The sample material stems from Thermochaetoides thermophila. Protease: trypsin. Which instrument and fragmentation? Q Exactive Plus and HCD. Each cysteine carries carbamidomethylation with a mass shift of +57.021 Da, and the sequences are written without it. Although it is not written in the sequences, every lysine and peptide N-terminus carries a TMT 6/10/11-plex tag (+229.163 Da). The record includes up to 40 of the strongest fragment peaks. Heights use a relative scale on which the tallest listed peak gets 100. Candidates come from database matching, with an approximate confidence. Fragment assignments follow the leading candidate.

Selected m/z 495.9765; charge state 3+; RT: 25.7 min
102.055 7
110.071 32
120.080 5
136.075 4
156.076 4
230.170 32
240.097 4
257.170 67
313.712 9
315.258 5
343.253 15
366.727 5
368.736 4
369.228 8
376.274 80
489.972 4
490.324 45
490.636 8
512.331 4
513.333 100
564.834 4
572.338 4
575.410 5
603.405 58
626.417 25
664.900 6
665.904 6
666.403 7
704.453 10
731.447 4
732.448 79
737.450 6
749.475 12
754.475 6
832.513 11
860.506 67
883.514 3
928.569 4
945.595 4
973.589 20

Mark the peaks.
y1+ +K (376.27), y2+ +H (513.33), y2++ (257.17), y3+ +L (626.42), y3++ (313.71), y4+ +Q (754.48), y5+ +E (883.51), y7++ +FL (572.34), b1+ +L (343.25), b2+ +F (490.32), b3+ +L (603.41), b4+ +E (732.45), b5+ +Q (860.51), b6+ +L (973.59), y4-NH3+ (737.45), y4-NH3++ (369.23), a1+ (315.26), a3+ (575.41), a4+ (704.45), a5+ (832.51), a6+ (945.60), p-H2O+++ (489.97), immonium E (102.06), immonium H (110.07), immonium F (120.08), cleaved tag (230.17)

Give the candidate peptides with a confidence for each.
LFLEQLHK (very high, 99%)

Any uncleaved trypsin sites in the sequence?
No, none.

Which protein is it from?
1-phosphatidylinositol-4-phosphate 5-kinase (CTHT_0016710, G0S2C1, Chaetomium thermophilum), residues 557 to 564.

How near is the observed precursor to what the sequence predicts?
Expected m/z 495.9780; deviation -3.0 ppm.

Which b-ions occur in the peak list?
b1, b2, b3, b4, b5 and b6.